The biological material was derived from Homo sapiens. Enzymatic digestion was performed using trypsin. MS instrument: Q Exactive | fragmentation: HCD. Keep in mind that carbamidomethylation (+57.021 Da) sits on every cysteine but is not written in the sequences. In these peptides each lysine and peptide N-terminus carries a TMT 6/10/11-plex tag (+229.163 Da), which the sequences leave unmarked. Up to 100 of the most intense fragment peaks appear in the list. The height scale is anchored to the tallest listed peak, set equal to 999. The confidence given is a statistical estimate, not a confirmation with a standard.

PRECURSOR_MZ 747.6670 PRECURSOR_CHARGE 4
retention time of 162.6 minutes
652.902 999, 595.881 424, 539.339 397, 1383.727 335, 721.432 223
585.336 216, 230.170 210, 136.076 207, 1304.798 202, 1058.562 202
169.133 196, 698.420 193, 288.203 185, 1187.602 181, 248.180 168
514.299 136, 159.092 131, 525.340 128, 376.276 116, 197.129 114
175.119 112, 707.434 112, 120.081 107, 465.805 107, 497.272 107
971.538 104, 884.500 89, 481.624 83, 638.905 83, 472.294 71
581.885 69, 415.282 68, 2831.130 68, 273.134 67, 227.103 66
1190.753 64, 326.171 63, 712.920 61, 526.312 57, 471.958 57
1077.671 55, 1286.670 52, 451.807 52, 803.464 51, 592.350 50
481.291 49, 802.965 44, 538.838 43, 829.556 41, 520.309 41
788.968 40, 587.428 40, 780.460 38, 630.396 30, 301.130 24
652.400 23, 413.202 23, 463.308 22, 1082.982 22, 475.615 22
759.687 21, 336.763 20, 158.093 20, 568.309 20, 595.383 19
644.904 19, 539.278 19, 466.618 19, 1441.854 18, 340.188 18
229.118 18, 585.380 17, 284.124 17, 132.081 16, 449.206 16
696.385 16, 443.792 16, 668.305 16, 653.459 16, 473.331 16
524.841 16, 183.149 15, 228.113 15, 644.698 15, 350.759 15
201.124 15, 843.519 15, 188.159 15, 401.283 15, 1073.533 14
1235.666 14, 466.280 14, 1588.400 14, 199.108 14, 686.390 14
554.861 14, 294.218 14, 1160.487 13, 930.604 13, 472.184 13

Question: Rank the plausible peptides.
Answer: KIETFLNHYPVESSWIAPELR
ID confidence: very high
Runners-up: nothing close

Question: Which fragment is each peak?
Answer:
120.081: immonium F
136.076: immonium Y
158.093: y1-NH3
159.092: immonium W
169.133: PV-CO internal
175.119: y1
197.129: PV internal
199.108: PE-CO internal
201.124: VE-CO internal
227.103: PE internal
229.118: VE internal
230.170: intact tag
273.134: HY-CO internal
288.203: y2
294.218: b1²⁺
301.130: HY internal
326.171: PVE internal
340.188: PEL internal
350.759: b2²⁺
413.202: PVES internal
415.282: b3²⁺
465.805: b4²⁺
481.291: b8³⁺
481.624: b8³⁺ M+1
497.272: y4-NH3
514.299: y4
539.339: b5²⁺
568.309: y5-NH3
585.336: y5
587.428: b1
595.881: b6²⁺
652.902: b7²⁺
698.420: y6
712.920: b8-NH3²⁺
721.432: b8²⁺
802.965: b9²⁺
803.464: b9²⁺ M+1
829.556: b3
884.500: y7
930.604: b4
971.538: y8
1058.562: y9
1077.671: b5
1187.602: y10
1190.753: b6
1286.670: y11
1304.798: b7
1383.727: y12
1441.854: b8

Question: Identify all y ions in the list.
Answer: y1, y2, y4, y5, y6, y7, y8, y9, y10, y11 and y12.

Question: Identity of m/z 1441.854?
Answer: m/z 1441.854 is labelled b8, which refers to the first 8 residues (KIETFLNH), charge 1+.